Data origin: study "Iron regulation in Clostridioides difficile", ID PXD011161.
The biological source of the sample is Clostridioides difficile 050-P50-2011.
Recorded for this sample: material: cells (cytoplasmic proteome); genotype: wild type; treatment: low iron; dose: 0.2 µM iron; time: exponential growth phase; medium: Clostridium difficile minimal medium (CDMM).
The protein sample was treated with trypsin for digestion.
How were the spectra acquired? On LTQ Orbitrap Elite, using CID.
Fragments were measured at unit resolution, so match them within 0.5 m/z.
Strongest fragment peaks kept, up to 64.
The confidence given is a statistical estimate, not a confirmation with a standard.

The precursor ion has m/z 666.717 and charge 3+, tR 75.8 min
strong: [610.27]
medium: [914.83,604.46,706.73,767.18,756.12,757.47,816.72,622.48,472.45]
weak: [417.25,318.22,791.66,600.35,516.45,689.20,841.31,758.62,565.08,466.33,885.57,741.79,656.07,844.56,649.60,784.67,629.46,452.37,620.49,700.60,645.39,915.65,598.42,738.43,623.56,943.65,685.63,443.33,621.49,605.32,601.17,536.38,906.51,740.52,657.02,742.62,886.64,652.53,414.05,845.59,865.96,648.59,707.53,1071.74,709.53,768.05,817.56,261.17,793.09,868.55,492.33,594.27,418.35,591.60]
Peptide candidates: {"GIPVVGVSFSAVQGALVVGNK": "almost certain"}
Bonds covered: 15 of 20
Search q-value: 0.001
Measured neutral mass: 1997.129 Da
Order not shown by the fragments: G1-I2, P3-V4, F9-S10, A11-V12, N20-K21
Matched peaks:
261.17: y2
318.22: y3
417.25: y4
418.35: y4 isotope
443.33: y9++
466.33: b5
472.45: b10++
516.45: y5
604.46: b7-H2O
605.32: b7-H2O isotope
622.48: b7
623.56: b7 isotope
629.46: y6
645.39: y13++
700.60: y7
738.43: y15++
757.47: y8
758.62: y8 isotope
767.18: y16++
791.66: b17++
816.72: y17++
885.57: y9
886.64: y9 isotope
914.83: y19++
943.65: b10